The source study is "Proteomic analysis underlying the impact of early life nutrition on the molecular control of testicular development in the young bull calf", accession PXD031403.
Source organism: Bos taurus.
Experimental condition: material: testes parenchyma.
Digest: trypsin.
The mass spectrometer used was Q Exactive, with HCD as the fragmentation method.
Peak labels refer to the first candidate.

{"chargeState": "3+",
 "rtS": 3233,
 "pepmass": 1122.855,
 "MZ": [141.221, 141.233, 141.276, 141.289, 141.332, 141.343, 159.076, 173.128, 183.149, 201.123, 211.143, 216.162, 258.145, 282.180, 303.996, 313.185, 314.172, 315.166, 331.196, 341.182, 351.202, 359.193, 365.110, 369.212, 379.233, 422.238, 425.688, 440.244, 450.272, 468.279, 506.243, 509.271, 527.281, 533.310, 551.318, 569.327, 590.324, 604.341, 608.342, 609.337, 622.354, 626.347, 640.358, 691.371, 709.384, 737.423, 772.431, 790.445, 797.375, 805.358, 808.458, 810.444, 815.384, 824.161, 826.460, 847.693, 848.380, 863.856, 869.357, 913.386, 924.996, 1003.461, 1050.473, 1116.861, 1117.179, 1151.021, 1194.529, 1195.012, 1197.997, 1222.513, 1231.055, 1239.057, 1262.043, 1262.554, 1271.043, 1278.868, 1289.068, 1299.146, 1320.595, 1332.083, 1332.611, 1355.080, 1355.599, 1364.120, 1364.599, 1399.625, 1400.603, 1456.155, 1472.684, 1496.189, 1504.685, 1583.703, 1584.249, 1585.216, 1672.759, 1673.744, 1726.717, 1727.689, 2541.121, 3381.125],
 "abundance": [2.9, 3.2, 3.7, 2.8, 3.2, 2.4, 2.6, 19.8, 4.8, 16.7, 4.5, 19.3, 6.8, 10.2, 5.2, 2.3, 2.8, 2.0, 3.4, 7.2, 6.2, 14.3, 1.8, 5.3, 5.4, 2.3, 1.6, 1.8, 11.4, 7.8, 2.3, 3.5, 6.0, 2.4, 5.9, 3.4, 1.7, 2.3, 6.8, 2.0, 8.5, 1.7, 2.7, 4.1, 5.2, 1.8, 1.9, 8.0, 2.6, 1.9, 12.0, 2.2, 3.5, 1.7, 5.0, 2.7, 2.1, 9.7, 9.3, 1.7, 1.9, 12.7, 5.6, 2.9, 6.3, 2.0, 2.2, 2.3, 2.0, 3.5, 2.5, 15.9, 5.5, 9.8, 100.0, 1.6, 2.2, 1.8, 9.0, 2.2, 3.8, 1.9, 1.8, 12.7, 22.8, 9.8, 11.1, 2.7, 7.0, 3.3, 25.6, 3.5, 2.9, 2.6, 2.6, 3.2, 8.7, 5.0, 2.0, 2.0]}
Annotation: 506.243 = y(4); 869.357 = y(7) +SM[+15.9949]E; 1726.717 = y(15); 863.856 = y(15)^2; 913.386 = y(16)^2 +V; 1222.513 = y(23)^2; 2541.121 = y(24) +P; 1271.043 = y(24)^2; 1320.595 = y(25)^2 +V; 1364.120 = y(26)^2 +S; 1399.625 = y(27)^2 +A; 1456.155 = y(28)^2 +L; 1504.685 = y(29)^2 +P; 1583.703 = y(31)^2 +GT; 201.123 = b(2) +TV; 258.145 = b(3) +G; 359.193 = b(4) +T; 569.327 = b(6) +PL; 640.358 = b(7) +A; 826.460 = b(9) +SV; 805.358 = y(7)-64; 1262.043 = y(24)-18^2; 1262.554 = y(24)-17^2; 1355.080 = y(26)-18^2; 1355.599 = y(26)-17^2; 1496.189 = y(29)-17^2; 341.182 = b(4)-18; 551.318 = b(6)-18; 622.354 = b(7)-18; 709.384 = b(8)-18; 808.458 = b(9)-18; 1472.684 = b(30)-18^2; 173.128 = a(2); 331.196 = a(4); 1116.861 = prec-18^3; 1117.179 = prec-17^3; 159.076 = internal-GT; 183.149 = internal-PL-28; 211.143 = internal-PL; 282.180 = internal-PLA; 369.212 = internal-GTPL; 468.279 = internal-PLASV
Match: TVGTPLASVPGSTNTGTVPGSERESDSM[+15.9949]ETEEK
Reliability: 90%
Also possible: -
PTMs: oxidation on M28
Calculated mass: 3365.5417 Da
Explained intensity: 61%
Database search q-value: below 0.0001
Stretches of unproven order: T1-V2, G11-T17, P19-D26, S27-E29, T30-K33